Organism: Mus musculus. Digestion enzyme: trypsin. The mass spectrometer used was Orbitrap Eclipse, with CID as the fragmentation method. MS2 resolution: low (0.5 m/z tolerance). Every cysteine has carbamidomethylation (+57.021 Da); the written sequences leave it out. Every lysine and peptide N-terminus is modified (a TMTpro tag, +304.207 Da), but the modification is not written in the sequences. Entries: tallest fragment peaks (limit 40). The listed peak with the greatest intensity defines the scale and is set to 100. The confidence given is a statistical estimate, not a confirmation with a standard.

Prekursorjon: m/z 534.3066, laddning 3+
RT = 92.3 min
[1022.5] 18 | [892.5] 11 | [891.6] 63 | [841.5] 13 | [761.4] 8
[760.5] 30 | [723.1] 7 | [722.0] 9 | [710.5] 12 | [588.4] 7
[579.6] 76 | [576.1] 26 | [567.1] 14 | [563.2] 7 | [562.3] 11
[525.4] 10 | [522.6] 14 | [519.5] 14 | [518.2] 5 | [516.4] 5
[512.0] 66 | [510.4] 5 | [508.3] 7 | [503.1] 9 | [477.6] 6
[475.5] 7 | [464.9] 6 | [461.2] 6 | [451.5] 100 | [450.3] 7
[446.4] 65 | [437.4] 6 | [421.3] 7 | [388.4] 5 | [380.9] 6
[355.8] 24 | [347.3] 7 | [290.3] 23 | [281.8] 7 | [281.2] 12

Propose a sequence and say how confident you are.
GIIGDMMQK (confident, 99%)

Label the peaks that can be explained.
290.3 = y2^2, 355.8 = y3^2, 380.9 = b5^2, 421.3 = y4^2, 437.4 = b6-H2O^2, 446.4 = b6^2, 451.5 = y1, 475.5 = b2, 503.1 = b7-H2O^2, 512.0 = b7^2, 562.3 = y2-NH3, 567.1 = b8-H2O^2, 576.1 = b8^2, 579.6 = y2, 588.4 = b3, 710.5 = y3, 760.5 = b5, 761.4 = b5+i, 841.5 = y4, 891.6 = b6, 892.5 = b6+i, 1022.5 = b7

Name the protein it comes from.
CUE domain-containing protein 2 (Cuedc2, Q9CXX9), residues 74 to 82.

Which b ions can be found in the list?
b2, b3, b5, b6, b7 and b8.